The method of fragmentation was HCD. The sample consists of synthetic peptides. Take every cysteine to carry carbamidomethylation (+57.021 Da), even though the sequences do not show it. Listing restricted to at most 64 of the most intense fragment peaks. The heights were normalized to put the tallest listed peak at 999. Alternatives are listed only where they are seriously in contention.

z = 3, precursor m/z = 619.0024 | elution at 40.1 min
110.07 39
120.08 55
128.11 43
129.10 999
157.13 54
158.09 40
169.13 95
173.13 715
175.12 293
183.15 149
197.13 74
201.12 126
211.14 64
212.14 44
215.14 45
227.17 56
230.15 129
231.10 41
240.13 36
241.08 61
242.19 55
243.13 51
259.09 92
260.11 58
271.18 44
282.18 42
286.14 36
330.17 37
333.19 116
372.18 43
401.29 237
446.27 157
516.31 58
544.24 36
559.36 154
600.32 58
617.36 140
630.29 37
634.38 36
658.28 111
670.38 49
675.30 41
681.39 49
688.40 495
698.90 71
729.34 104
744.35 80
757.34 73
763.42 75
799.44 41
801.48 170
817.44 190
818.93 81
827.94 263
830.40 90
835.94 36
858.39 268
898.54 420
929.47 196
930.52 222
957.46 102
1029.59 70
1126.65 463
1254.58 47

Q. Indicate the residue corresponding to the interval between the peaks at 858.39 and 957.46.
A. The step is 99.07; valine (V) has residue mass 99.07 and matches it.

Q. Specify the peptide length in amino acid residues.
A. Its length is 16 residues.

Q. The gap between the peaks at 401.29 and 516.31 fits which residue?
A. The two peaks differ by 115.02; this matches aspartate (D), residue mass 115.03.

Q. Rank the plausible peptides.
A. SIEEERNVPLATDLIR, probability 0.99

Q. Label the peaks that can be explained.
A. y1-NH3 at 158.09, internal VP-CO at 169.13, a2 at 173.13, y1 at 175.12, internal PL-CO at 183.15, internal VP at 197.13, b2 at 201.12, internal PL at 211.14, internal IE-CO at 215.14, internal LI at 227.17, internal EE-CO at 231.10, internal EE-H2O at 241.08, internal IE at 243.13, internal EE at 259.09, y2-NH3 at 271.18, internal PLA at 282.18, b3 at 330.17, internal IEE at 372.18, y3 at 401.29, y4 at 516.31, internal EEER at 544.24, y5 at 617.36, y11++ at 634.38, y6-H2O at 670.38, y6 at 688.40, y12++ at 698.90, b6 at 744.35, y13++ at 763.42, y7 at 801.48, y14-H2O++ at 818.93, y14++ at 827.94, a7 at 830.40, b7 at 858.39, y8 at 898.54, a8 at 929.47, b8 at 957.46

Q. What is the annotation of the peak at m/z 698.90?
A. The signal at m/z 698.90 corresponds to y12++, namely the last 12 residues (ERNVPLATDLIR), charge 2+.

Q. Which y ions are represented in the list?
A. y1, y3, y4, y5, y6, y7, y8, y11, y12, y13 and y14.

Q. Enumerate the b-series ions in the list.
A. b2, b3, b6, b7 and b8.

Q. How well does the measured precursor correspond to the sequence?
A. Calculation gives m/z 619.0022, hence an error of +0.4 ppm.